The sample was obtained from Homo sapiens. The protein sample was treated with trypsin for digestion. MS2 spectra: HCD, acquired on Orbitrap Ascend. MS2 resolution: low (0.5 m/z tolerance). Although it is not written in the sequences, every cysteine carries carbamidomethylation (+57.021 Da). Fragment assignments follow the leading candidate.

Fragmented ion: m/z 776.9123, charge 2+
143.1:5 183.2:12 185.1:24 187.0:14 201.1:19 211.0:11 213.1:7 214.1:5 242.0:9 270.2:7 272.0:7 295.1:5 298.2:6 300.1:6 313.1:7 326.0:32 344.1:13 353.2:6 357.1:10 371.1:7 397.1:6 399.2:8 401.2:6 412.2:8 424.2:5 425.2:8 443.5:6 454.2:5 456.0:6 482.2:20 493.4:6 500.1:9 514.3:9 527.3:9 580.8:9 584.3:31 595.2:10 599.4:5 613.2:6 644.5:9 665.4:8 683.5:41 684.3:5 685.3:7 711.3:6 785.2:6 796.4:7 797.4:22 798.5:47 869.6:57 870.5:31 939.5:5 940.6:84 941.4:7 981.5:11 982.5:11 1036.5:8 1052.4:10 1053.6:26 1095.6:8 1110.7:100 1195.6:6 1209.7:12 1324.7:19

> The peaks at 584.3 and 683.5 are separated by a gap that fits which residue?
Delta = 99.2; match: valine (V) (residue mass 99.1).

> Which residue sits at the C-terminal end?
R (arginine).

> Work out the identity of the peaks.
185.1 [y1+], 201.1 [a2+], 211.0 [b2-H2O+], 295.1 [y2-H2O+], 326.0 [b3-H2O+], 344.1 [b3+], 425.2 [b4-H2O+], 482.2 [b5-H2O+], 500.1 [b5+], 527.3 [y4+ or y10++], 584.3 [y5+], 595.2 [b6-H2O+], 613.2 [b6+], 665.4 [y6-H2O+], 683.5 [y6+], 798.5 [y7+], 869.6 [y8+], 940.6 [y9+], 941.4 [y9+ M+1], 1036.5 [y10-NH3+], 1053.6 [y10+], 1110.7 [y11+], 1209.7 [y12+], 1324.7 [y13+]

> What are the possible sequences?
EVDVGLAADVGTLQR[+10.0083] - 99%